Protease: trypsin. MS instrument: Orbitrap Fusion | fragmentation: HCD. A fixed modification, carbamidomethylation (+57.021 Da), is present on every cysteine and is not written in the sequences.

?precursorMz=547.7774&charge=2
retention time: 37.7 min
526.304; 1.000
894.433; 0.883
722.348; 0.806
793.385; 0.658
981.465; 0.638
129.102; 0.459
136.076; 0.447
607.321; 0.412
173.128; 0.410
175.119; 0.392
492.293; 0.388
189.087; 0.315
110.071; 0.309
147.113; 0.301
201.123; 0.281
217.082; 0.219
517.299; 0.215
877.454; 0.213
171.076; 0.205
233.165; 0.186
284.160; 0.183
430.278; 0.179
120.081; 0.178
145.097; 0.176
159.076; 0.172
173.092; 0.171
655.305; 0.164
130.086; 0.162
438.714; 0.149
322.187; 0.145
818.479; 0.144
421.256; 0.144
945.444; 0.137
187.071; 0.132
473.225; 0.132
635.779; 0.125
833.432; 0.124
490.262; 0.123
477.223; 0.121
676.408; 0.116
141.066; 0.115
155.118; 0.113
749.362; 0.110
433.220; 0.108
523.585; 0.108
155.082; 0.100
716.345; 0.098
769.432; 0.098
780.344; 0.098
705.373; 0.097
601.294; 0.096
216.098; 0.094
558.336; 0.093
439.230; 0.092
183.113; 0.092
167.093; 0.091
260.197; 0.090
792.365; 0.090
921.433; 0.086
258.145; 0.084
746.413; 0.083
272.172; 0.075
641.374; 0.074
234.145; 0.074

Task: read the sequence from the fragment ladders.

Given a precursor m/z of 547.7774 and a charge of 2+, the neutral mass equals 1093.540 Da.

y ions read from the C-terminal end; the starting point is water plus a proton (19.018):
y1 175.119: +156.101 = R
y2 322.187: +147.068 = F
y3 421.256: +99.069 = V
y4 492.293: +71.037 = A
y5 607.321: +115.028 = D
y6 722.348: +115.027 = D
y7 793.385: +71.037 = A
y8 894.433: +101.048 = T
y9 981.465: +87.032 = S
The whole peptide (MH+) lies 113.08 above the last y ion, matching L/I

It matches LSTADDAVFR, which is 1093.540 Da by calculation. Telling L from I takes more than these masses.

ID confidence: very strong
Ion assignments: 894.433 [y8]; 722.348 [y6]; 793.385 [y7]; 981.465 [y9]; 607.321 [y5]; 173.128 [a2]; 175.119 [y1]; 492.293 [y4]; 189.087 [int. ST]; 201.123 [b2]; 171.076 [int. ST-H2O]; 284.160 [b3-H2O]; 120.081 [immonium F]; 145.097 [int. TA-CO]; 159.076 [int. AD-CO]; 173.092 [int. TA]; 438.714 [y8-H2O²⁺]; 322.187 [y2]; 421.256 [y3]; 187.071 [int. AD]; 155.082 [int. TA-H2O]; 183.113 [b2-H2O]